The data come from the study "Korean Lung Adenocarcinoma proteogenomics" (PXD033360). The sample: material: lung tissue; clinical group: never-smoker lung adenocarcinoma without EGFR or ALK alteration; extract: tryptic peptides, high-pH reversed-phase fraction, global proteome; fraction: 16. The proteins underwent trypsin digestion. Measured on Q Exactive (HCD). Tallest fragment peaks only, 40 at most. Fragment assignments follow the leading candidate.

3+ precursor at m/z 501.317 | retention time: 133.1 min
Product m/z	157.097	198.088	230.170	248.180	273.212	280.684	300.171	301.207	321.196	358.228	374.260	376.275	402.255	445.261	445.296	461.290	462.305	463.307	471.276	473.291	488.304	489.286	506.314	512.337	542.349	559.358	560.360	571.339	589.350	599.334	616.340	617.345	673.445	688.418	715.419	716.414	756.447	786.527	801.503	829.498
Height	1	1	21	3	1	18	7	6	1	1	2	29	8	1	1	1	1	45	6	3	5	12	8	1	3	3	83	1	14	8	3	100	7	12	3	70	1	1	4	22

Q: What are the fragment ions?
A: 376.28 is y1+; 463.31 is y2+; 560.36 is y3+; 280.68 is y3++; 673.45 is y4+; 786.53 is y5+; 301.21 is b1+; 402.26 is b2+; 489.29 is b3+; 617.35 is b4+; 716.41 is b5+; 829.50 is b6+; 445.30 is y2-H2O+; 542.35 is y3-H2O+; 471.28 is b3-H2O+; 599.33 is b4-H2O+; 273.21 is a1+; 374.26 is a2+; 461.29 is a3+; 589.35 is a4+; 688.42 is a5+; 801.50 is a6+; 230.17 is tag ion

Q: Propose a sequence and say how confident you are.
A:
- (+229.16)-ATSQVLLPSK(+229.16) (0.99)